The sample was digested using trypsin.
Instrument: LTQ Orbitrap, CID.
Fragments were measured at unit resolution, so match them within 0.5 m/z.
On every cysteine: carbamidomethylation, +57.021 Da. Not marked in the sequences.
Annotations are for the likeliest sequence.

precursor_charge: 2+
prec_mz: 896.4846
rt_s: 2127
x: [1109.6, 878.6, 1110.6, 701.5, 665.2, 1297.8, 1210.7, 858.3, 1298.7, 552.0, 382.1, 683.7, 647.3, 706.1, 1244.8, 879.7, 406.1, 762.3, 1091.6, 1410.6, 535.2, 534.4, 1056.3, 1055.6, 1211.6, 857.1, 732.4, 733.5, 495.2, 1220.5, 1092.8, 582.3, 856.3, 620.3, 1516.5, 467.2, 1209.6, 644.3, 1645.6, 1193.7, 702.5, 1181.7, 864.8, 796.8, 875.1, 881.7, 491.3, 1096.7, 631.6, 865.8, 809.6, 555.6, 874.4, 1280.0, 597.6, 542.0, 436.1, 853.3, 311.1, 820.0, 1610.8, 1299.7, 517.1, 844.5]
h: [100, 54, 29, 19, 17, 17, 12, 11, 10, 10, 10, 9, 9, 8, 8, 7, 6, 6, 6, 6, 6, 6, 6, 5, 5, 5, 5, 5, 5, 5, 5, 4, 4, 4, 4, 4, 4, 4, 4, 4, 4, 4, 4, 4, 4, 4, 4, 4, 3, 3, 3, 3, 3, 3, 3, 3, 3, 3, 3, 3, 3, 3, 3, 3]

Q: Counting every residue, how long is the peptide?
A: The peptide is 16 residues long.

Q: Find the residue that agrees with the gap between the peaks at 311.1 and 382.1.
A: Gap: 71.0 | Match: alanine (A) | Residue mass: 71.0

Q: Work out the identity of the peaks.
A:
- y4+, 491.3
- y6+, 701.5
- y10+, 1109.6
- y11+, 1210.7
- y12+, 1297.8
- y13++, 706.1
- b2+, 311.1
- b3+, 382.1
- b4+, 495.2
- b5+, 582.3
- y11-NH3+, 1193.7
- b6-H2O+, 665.2
- b7-H2O+, 762.3
- a4+, 467.2
- y6+ 13C, 702.5
- y10+ 13C, 1110.6
- y11+ 13C, 1211.6
- y12+ 13C, 1298.7

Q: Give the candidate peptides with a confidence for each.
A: FYALSTPLPTPITNEK
How sure: confident, 99%

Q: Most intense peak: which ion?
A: The ion y10+ accounts for m/z 1109.6: the last 10 residues (PLPTPITNEK), charge 1+.

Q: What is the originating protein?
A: Calreticulin (Tb08.10K10.160, Q57YU3), residues 76 to 91 (shared; other genes: 1).

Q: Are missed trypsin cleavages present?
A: Zero missed sites.

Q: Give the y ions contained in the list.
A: y4, y6, y10, y11, y12 and y13.